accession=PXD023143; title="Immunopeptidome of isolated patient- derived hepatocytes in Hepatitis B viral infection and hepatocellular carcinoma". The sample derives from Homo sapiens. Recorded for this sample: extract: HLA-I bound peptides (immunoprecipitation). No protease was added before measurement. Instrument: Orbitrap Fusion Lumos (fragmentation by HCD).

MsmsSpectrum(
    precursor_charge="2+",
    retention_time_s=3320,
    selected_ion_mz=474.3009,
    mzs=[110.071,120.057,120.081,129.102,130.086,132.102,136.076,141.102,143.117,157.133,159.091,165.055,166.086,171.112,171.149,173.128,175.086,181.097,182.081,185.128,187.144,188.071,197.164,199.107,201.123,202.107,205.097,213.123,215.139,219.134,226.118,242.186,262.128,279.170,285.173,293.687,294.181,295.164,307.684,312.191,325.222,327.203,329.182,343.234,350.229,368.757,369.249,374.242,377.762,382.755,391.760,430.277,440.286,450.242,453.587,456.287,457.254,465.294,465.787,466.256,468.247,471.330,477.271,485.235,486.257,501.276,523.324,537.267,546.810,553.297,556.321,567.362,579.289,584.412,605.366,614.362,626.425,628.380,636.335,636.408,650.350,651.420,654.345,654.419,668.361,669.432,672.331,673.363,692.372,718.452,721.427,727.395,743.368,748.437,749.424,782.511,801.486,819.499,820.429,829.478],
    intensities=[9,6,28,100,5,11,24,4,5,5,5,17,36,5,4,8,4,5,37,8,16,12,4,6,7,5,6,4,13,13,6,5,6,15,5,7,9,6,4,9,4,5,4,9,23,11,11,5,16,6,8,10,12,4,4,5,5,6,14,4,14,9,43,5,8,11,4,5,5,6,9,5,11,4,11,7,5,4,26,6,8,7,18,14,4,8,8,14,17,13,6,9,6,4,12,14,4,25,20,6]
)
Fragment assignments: y1 166.086, y2 279.170, y4 477.271, y5 605.366, y6 718.452, y7 819.499, b3 343.234, b4 471.330, b6 669.432, b7 782.511, b7++ 391.760, y5-H2O++ 294.181, y7-H2O 801.486, b2-NH3 213.123, b3-H2O 325.222, b6-H2O 651.420, b7-H2O++ 382.755, p-H2O++ 465.294, p-NH3++ 465.787, internal PTL 312.191, internal KPT 327.203, internal TLKP 440.286, F immonium 120.081
Interpretation: KTLKPTLF (high, 99%)
Mods: none
Elemental formula: C46H78N10O11
Theoretical neutral mass: 946.5852 Da
Precursor error: +2.2 ppm
Bond coverage: 6 of 7
Source protein: Long-chain-fatty-acid--CoA ligase 5 (ACSL5, Q9ULC5)
Protein positions: 341-348
Observed mass: 946.587 Da
Order not shown by the fragments: P5-T6